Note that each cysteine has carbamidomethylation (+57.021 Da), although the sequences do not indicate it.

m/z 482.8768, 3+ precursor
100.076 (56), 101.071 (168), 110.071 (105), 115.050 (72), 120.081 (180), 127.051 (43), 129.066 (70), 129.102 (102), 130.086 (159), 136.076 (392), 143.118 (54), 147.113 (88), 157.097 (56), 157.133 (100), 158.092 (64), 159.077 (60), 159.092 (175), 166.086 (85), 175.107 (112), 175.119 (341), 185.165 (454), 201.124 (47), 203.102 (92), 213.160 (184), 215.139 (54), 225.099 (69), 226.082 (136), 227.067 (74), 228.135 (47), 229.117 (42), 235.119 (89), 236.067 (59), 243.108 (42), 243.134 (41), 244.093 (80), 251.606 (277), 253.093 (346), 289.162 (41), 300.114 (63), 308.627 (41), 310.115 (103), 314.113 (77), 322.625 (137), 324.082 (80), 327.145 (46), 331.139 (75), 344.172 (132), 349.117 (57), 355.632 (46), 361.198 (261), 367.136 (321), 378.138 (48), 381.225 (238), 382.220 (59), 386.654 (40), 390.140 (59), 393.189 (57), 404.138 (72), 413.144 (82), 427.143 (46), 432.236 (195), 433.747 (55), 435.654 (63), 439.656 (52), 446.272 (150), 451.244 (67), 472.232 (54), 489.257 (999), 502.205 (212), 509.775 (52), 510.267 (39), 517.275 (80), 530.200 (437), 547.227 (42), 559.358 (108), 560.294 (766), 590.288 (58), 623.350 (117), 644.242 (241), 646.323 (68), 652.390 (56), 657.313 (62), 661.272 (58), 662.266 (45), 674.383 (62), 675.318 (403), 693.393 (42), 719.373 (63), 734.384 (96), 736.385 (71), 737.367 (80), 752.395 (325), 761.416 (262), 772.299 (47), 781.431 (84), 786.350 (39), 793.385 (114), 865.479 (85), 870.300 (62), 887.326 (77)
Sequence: DHGGYNQDAGAWR
Estimated confidence: very strong
Runners-up: none in contention
Molecular formula: C61H83N21O21 | Calculated mass: 1445.6072 Da | Precursor error: +0.9 ppm | Cleavages seen: 11 of 12 | Taxon: Burkholderia thailandensis
Assigned peaks: 175.119 y1+ | 361.198 y2+ | 432.236 y3+ | 489.257 y4+ | 560.294 y5+ | 675.318 y6+ | 253.093 b2+ | 127.051 b2++ | 310.115 b3+ | 367.136 b4+ | 530.200 b5+ | 644.242 b6+ | 322.625 b6++ | 772.299 b7+ | 386.654 b7++ | 887.326 b8+ | 158.092 y1-NH3+ | 344.172 y2-NH3+ | 472.232 y4-NH3+ | 657.313 y6-H2O+ | 786.350 y7-NH3+ | 393.189 y7-H2O++ | 314.113 b6-NH3++ | 378.138 b7-NH3++ | 870.300 b8-NH3+ | 435.654 b8-NH3++ | 225.099 a2+ | 502.205 a5+ | 115.050 internal-GG | 129.066 internal-AG | 243.108 internal-NQ | 244.093 internal-QD | 101.071 imm Q | 110.071 imm H | 136.076 imm Y | 159.092 imm W

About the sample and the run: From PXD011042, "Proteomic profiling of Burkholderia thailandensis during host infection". Organisms in this study: Homo sapiens and Burkholderia thailandensis. Sample conditions: extract: total lysate (input); fraction: gel band 9. The proteins were cleaved with trypsin. Spectra from Q Exactive.